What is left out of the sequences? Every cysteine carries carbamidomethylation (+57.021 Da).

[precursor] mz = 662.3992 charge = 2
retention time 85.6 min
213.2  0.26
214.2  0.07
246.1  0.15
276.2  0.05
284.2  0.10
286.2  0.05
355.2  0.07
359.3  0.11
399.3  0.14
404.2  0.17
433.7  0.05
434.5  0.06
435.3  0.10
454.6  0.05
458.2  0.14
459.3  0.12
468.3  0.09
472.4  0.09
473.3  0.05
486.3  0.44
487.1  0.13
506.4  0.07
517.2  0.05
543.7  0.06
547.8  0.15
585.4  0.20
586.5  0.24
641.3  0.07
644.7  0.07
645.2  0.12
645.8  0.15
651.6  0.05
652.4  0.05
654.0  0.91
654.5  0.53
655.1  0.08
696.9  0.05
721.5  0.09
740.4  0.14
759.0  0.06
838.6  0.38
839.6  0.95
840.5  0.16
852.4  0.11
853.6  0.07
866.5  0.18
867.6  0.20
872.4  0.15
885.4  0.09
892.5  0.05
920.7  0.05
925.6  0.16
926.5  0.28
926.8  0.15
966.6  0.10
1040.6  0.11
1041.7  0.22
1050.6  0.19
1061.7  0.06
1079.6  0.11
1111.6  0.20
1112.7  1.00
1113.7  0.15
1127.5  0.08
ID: LVADSPGVILIAR
How sure: 99%
Modified residues: none
Formula: C60H106N16O17
Share of listed intensity explained: 27%
Cleavages seen: 8 of 12
Protein: cGMP-dependent protein kinase (AB1Y20_022427, A0AB34JGA2)
Neutral mass: 1322.784 Da
Order not shown by the fragments: L1-V2, P6-V8, A12-R13
Explained peaks: 246.1 = y2 | 359.3 = y3 | 472.4 = y4 | 585.4 = y5 | 838.6 = y8 | 925.6 = y9 | 1040.6 = y10 | 1111.6 = y11 | 213.2 = b2 | 284.2 = b3 | 399.3 = b4 | 486.3 = b5 | 852.4 = b9 | 468.3 = b5-H2O | 721.5 = b8-H2O | 1050.6 = a11 | 487.1 = b5 isotope

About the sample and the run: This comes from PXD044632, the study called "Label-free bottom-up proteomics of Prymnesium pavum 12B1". The sample was obtained from Prymnesium parvum. Recorded for this sample: strain: 12B1; material: lyophilized cell pellet; extract: tryptic peptides (urea/SDS lysate). Digestion: trypsin. Tandem mass spectra were obtained on Orbitrap Fusion by means of CID fragmentation. Fragment tolerance: 0.5 m/z.